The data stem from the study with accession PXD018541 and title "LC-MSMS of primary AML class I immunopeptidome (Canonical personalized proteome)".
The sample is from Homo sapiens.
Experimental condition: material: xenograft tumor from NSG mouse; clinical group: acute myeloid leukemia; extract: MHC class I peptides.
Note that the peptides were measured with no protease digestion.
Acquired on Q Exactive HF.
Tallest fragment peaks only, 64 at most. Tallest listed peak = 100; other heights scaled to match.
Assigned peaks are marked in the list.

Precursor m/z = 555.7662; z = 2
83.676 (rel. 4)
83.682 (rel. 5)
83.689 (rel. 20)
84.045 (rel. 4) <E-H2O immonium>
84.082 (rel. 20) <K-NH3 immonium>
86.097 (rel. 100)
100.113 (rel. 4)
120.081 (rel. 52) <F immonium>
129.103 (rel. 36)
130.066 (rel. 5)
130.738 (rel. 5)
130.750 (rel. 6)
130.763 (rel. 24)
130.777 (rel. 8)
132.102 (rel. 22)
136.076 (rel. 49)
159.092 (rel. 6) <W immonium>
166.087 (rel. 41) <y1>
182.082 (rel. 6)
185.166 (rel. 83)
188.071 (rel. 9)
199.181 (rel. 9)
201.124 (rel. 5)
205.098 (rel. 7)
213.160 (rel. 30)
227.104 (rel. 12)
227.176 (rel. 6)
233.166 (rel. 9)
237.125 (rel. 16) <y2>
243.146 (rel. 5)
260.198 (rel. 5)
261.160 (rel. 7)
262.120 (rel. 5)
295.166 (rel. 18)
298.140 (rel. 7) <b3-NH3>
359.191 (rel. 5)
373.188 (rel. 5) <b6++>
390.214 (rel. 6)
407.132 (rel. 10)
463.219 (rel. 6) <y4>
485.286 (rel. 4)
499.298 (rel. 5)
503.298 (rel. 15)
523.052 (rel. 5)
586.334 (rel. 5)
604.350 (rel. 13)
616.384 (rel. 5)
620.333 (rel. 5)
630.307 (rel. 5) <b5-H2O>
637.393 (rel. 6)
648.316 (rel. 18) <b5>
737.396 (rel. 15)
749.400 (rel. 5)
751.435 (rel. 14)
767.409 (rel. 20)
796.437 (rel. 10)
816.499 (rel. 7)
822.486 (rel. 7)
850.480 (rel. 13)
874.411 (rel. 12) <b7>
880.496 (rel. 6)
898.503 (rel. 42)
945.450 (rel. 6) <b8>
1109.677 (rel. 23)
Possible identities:
1. KEGFWPEAF - 0.99
Formula: C55H71N11O14 | Monoisotopic mass: 1109.5182 Da | Cleavages seen: 4 of 8